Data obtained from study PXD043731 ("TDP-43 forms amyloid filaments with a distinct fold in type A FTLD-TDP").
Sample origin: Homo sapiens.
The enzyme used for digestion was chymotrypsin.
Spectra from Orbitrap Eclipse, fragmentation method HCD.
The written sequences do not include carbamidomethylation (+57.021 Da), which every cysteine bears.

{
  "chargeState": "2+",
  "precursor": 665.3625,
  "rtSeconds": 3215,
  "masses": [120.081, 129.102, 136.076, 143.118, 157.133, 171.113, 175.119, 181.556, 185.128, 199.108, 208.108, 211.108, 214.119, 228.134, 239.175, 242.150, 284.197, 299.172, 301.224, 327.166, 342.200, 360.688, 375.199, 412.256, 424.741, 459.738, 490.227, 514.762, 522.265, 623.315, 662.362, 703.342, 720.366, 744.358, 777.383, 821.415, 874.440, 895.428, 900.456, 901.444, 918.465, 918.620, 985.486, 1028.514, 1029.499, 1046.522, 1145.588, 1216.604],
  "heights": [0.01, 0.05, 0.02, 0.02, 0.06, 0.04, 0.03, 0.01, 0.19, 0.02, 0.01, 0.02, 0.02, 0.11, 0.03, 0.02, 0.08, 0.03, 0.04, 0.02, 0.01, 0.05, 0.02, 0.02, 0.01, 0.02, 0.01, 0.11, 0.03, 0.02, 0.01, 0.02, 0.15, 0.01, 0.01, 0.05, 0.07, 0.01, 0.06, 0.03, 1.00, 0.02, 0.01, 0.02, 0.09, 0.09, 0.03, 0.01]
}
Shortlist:
- LAVQPTPTFAER 99%
PTMs: none | Formula: C60H96N16O18 | Calculated monoisotopic mass: 1328.7089 Da | Precursor mass error: +1.2 ppm | Intensity explained: 85% | Backbone bonds with an ion: 9 of 11 | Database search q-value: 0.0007 | Protein: Microtubule-associated serine/threonine-protein kinase 3 (MAST3, O60307) | Species: Homo sapiens | Measured neutral mass: 1328.710 Da
Peak annotations: 918.465 (y8); 185.128 (b2); 720.366 (y6); 228.134 (internal VQ); 514.762 (y9-H2O++); 1046.522 (y9); 1029.499 (y9-NH3); 284.197 (b3); 900.456 (y8-H2O); 157.133 (a2); 360.688 (y6++); 821.415 (y7); 171.113 (internal AV); 1145.588 (y10); 901.444 (y8-NH3); 175.119 (y1); 299.172 (internal AVQ); 522.265 (y4); 412.256 (b4); 459.738 (y8++); 375.199 (y3); 199.108 (internal PT); 143.118 (internal AV-CO); 703.342 (y6-NH3); 623.315 (y5); 327.166 (internal QPT); 1028.514 (y9-H2O); 120.081 (imm(F))